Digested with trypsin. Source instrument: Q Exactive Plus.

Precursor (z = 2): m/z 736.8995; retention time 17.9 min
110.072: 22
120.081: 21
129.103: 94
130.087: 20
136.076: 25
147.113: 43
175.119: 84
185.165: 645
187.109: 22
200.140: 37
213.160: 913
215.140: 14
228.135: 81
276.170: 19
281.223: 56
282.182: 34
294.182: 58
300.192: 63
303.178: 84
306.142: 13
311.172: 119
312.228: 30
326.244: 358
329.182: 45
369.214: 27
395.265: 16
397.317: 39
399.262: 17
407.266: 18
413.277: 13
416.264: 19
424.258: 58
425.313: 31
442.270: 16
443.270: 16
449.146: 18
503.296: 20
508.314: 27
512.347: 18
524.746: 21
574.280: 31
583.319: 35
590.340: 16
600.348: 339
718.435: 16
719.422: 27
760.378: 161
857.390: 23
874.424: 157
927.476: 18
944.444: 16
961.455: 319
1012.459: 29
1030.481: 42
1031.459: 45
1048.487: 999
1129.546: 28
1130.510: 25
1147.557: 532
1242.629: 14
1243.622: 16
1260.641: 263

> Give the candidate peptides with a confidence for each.
  LVIVSSNC[+57.0215]PSIQR | 0.99

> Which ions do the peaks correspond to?
175.119	y1
185.165	a2
187.109	VS internal
213.160	b2
282.182	IVS-H2O internal
300.192	IVS internal
303.178	y2
311.172	SIQ-H2O internal
312.228	VIV internal
326.244	b3
329.182	SIQ internal
397.317	a4
399.262	VIVS internal
416.264	y3
425.313	b4
449.146	SSNC[+57.0215] internal
503.296	y4
512.347	b5
524.746	y9++
574.280	y10++
583.319	y5-NH3
600.348	y5
760.378	y6
857.390	y7-NH3
874.424	y7
961.455	y8
1030.481	y9-H2O
1031.459	y9-NH3
1048.487	y9
1129.546	y10-H2O
1147.557	y10
1242.629	y11-H2O
1243.622	y11-NH3
1260.641	y11

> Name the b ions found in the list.
b2, b3, b4 and b5.

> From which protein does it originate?
60S ribosomal protein L30e, putative (PF3D7_1019400, Q8IJK8), residues 44 to 56.

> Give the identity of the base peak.
m/z 1048.487, ion y9, the last 9 residues (SSNCPSIQR), charge 1+.